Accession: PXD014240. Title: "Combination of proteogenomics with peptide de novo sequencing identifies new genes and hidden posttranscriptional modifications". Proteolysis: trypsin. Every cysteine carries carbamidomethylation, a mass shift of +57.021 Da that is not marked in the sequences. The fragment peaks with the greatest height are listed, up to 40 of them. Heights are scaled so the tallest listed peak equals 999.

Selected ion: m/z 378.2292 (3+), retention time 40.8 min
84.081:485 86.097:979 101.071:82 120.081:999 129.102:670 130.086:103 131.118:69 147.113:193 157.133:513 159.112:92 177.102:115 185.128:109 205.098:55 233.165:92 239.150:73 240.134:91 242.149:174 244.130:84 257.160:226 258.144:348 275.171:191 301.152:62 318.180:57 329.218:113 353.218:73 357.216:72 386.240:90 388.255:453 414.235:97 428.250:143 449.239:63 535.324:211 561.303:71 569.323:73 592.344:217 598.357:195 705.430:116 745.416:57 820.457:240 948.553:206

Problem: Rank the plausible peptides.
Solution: ALKDLGFLQK
Reliability: secure, 99%

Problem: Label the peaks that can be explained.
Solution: 84.081 [immonium K-NH3], 86.097 [immonium L/I], 101.071 [immonium Q], 120.081 [immonium F], 129.102 [y1-H2O], 130.086 [y1-NH3], 147.113 [y1], 157.133 [a2], 177.102 [internal GF-CO], 185.128 [b2], 205.098 [internal GF], 242.149 [internal LQ], 244.130 [internal KD], 257.160 [y2-H2O], 258.144 [y2-NH3], 275.171 [y2], 318.180 [internal LGF], 353.218 [y6(2+)], 357.216 [internal LKD], 388.255 [y3], 414.235 [internal KDLG], 428.250 [b4], 535.324 [y4], 592.344 [y5], 598.357 [b6], 705.430 [y6], 820.457 [y7], 948.553 [y8]

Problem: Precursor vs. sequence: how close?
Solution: The theoretical m/z is 378.2290, which gives an error of +0.5 ppm.